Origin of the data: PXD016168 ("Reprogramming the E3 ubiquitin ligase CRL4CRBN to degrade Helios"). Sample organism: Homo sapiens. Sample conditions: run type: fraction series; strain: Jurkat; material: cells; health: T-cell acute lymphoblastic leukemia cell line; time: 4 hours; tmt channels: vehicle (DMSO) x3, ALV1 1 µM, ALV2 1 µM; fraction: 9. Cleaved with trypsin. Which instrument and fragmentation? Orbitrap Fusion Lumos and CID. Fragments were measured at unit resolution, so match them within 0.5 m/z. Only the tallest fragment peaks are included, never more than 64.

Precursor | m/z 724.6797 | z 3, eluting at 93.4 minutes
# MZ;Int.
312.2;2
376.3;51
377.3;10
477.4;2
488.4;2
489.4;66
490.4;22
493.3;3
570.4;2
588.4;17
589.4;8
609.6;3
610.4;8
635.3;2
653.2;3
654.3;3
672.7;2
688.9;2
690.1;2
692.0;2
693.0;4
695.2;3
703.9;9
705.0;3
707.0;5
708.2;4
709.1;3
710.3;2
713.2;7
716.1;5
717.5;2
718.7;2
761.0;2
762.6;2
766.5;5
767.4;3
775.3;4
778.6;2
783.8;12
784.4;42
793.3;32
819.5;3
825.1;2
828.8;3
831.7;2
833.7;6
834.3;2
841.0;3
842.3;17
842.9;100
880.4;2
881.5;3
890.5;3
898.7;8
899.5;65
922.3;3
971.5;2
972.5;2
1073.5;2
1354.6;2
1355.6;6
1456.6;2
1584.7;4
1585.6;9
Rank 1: ETVYC[Carbamidomethyl]LNDDDETEVLK[TMT6plex]
Confidence: very high, 99%
Mods: carbamidomethylation on C5 and a TMT 6/10/11-plex tag on K16; Formula: C89[13C]4H147N20[15N]O36S; Calculated monoisotopic mass: 2171.0143 Da; Error: +1.4 ppm; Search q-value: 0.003; From protein: X-ray repair cross-complementing protein 5 (XRCC5, P13010); Organism: Homo sapiens
Fragment annotation:
y2 489.4
y1 376.3
b13^2 793.3
y2 13C 490.4
b14^2 842.3
y3 588.4
b13-18^2 783.8
y1 13C 377.3
y10^2 703.9
b15^2 898.7
b6 766.5
b13 1584.7
b4 493.3
y13^2 922.3
b6 13C 767.4
b5 653.2
b11 1354.6
y3-18 570.4
y4 717.5